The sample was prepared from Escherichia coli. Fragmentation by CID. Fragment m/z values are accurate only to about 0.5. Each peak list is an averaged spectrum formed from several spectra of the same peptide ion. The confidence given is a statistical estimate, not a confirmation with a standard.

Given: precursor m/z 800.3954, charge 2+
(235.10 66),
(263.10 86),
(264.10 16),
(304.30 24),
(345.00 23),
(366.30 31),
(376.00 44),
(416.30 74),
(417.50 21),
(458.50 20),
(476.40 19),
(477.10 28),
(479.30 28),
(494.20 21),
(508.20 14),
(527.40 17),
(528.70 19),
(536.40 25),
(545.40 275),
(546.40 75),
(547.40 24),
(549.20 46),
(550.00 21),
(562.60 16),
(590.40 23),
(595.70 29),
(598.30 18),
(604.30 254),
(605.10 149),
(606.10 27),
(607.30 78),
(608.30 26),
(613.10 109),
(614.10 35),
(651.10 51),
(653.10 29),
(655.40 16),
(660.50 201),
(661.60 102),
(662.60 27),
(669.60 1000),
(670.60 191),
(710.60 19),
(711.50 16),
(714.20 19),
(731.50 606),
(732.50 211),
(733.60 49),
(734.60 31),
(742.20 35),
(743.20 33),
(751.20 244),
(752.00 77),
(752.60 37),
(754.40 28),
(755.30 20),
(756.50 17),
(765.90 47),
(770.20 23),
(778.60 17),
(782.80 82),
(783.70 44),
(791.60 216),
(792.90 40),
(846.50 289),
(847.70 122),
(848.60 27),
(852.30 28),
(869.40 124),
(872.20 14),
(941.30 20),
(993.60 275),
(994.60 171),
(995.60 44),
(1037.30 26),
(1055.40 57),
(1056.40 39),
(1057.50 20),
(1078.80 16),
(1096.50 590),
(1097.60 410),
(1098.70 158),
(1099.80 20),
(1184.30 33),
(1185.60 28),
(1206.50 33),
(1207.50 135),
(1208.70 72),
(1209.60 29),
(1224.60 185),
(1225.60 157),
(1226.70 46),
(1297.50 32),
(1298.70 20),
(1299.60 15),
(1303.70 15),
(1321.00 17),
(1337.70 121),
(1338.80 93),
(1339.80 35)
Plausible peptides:
1. VYLQCFDADELKR (confidence 99%)
Formula: C71H110N18O22S
Theoretical neutral mass: 1598.7763 Da
Intensity explained: 70%
Bond coverage: 11 of 12
From protein: Glycerophosphodiester phosphodiesterase, periplasmic (glpQ, P09394)
Order taken from the database: K12-R13
Fragment matches: 235.10 a2 | 263.10 b2 | 366.30 y6(2+) | 416.30 y3 | 545.40 y4 | 546.40 y4 13C | 590.40 b5-NH3 | 607.30 b5 | 608.30 b5 13C | 613.10 y10(2+) | 660.50 y5 | 661.60 y5 13C | 669.60 y11(2+) | 731.50 y6 | 732.50 y6 13C | 751.20 y12(2+) | 754.40 b6 | 791.60 p-H2O(2+) | 846.50 y7 | 869.40 b7 | 993.60 y8 | 994.60 y8 13C | 1055.40 b9 | 1056.40 b9 13C | 1096.50 y9 | 1097.60 y9 13C | 1207.50 y10-NH3 | 1208.70 y10-NH3 13C | 1224.60 y10 | 1225.60 y10 13C | 1297.50 b11 | 1298.70 b11 13C | 1337.70 y11 | 1338.80 y11 13C